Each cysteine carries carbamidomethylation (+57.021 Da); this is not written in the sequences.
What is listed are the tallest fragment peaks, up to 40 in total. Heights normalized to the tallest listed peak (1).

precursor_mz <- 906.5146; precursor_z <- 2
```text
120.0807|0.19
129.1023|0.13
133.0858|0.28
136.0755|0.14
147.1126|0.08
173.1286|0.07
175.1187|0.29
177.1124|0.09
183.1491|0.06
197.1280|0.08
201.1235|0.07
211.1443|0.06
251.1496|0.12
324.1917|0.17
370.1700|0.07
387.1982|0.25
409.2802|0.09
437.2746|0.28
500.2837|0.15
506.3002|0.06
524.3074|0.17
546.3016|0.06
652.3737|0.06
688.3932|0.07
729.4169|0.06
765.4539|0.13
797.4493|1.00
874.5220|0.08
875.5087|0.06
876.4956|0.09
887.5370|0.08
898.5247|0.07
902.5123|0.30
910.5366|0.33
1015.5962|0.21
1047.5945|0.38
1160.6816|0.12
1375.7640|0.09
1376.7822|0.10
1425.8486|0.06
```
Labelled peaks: 175.1187 y1 | 387.1982 y3 | 500.2837 y4 | 797.4493 y7 | 910.5366 y8 | 1047.5945 y9 | 1160.6816 y10 | 1375.7640 y12 | 688.3932 y12^2+ | 324.1917 b3 | 437.2746 b4 | 524.3074 b5 | 652.3737 b6 | 765.4539 b7 | 902.5123 b8 | 1015.5962 b9 | 1425.8486 b13 | 370.1700 y3-NH3 | 506.3002 b5-H2O | 409.2802 a4 | 173.1286 int. LS-CO | 183.1491 int. LP-CO | 201.1235 int. LS | 211.1443 int. LP | 251.1496 int. LH
Candidate sequences:
#1 (pyro)-QVLLSQLHLPTVLPDR (99%)
Mods: cyclisation to pyroglutamate on the N-terminus
Chemical formula: C83H138N22O23
Calculated mass: 1811.0305 Da
Mass error: -8.8 ppm
Explained intensity: 75%
Precursor neutral mass: 1811.015 Da

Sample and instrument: The sample was obtained from Homo sapiens. Proteins were cut into peptides with trypsin. Precursor fragmentation: HCD.